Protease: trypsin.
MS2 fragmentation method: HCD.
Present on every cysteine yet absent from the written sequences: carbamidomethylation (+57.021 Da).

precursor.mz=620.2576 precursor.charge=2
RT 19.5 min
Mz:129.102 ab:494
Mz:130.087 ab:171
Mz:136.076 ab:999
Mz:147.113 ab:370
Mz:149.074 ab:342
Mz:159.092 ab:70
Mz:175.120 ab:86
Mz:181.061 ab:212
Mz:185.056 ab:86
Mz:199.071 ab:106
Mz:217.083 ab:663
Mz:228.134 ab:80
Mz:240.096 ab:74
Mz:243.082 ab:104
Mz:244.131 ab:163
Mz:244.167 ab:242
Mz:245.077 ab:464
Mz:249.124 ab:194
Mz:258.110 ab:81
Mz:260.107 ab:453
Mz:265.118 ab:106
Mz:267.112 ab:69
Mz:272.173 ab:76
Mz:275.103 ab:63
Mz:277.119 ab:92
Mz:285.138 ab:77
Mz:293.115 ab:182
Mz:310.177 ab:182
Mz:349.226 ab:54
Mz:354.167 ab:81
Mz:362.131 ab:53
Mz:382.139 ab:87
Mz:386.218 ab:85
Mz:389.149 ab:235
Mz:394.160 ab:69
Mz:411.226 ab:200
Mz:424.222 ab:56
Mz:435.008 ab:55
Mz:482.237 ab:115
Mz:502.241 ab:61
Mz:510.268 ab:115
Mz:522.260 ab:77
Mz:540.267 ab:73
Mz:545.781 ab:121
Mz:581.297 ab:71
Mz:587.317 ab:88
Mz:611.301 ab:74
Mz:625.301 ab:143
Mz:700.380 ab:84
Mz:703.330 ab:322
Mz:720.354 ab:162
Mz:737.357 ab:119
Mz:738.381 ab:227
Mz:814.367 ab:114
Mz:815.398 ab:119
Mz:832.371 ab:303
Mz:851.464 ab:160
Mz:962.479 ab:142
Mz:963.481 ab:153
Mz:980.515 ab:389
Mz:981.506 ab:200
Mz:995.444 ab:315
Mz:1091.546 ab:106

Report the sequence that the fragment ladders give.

Converting the precursor at m/z 620.2576 (2+) to neutral mass gives 1238.501 Da.

y ions: C-terminus first, starting mass water plus a proton (19.018):
y1 147.113: +128.095 = K
y2 310.177: +163.064 = Y
y3 411.226: +101.049 = T
y4 540.267: +129.041 = E
y5 703.330: +163.063 = Y
y6 832.371: +129.041 = E
y7 995.444: +163.073 = Y
Last y ion to MH+: 244.06 = a mass that would fit D + E

From these steps alone: {244.06}YEYETYK.

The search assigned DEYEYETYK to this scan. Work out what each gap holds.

244.06 = DE (calculated 244.070)
The peptide's calculated mass is 1238.498 Da.

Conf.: 99%
Labelled peaks:
mz,ion
147.113,y1
310.177,y2
411.226,y3
540.267,y4
703.330,y5
832.371,y6
995.444,y7
245.077,b2
129.102,y1-H2O
130.087,y1-NH3
522.260,y4-H2O
814.367,y6-H2O
217.083,a2
394.160,internal YET
136.076,immonium Y
Likely co-fragmented peptide: MQEIIDEHPK [z=2] - y2 244.167, b2 260.107, b3 389.149, y4 510.268, y6 738.381, y7 851.464